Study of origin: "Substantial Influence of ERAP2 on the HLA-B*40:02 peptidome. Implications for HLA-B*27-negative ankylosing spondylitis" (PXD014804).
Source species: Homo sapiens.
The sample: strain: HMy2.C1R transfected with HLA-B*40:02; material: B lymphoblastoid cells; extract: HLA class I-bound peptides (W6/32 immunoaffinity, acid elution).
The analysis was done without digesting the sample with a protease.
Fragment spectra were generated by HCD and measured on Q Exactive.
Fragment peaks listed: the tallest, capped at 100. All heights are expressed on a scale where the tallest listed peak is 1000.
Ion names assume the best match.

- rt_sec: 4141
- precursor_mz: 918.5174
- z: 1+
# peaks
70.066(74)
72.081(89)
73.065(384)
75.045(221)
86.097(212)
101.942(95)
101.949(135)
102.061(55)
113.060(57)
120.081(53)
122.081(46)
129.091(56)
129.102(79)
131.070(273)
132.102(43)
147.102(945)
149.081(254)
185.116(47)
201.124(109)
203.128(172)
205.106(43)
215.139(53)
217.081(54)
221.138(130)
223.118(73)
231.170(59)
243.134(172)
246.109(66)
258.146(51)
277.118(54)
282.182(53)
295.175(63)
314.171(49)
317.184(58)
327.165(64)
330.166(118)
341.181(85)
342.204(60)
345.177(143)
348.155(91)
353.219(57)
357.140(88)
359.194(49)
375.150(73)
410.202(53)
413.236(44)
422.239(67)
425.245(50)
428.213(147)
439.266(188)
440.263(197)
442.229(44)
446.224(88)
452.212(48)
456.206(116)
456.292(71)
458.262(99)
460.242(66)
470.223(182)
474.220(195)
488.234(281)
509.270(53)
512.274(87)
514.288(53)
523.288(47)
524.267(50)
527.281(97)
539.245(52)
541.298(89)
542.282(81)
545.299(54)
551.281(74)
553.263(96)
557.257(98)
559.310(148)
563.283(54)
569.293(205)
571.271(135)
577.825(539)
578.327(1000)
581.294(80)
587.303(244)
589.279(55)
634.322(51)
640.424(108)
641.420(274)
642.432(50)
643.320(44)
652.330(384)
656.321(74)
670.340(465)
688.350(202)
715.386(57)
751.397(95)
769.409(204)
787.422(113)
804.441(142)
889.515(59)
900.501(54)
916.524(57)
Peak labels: 670.340 b7-18, 488.234 b5, 587.303 b6, 86.097 imm(L/I), 569.293 b6-18, 769.409 b8-18, 688.350 b7, 470.223 b5-18, 243.134 b2, 559.310 a6, 345.177 SSAV internal, 330.166 b3, 787.422 b8, 72.081 imm(V), 375.150 ESSA internal, 460.242 a5, 246.109 SSA internal, 231.170 y2, 900.501 p-18, 215.139 a2, 258.146 SAV internal, 359.194 SAVT internal, 132.102 y1
Candidates, best first: {"LESSAVTVL": "very strong"}
Modifications: none
Elemental formula: C40H71N9O15
Calculated monoisotopic mass: 917.5070 Da
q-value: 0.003
Protein match: Protein SON (SON, P18583)
Measured neutral mass: 917.510 Da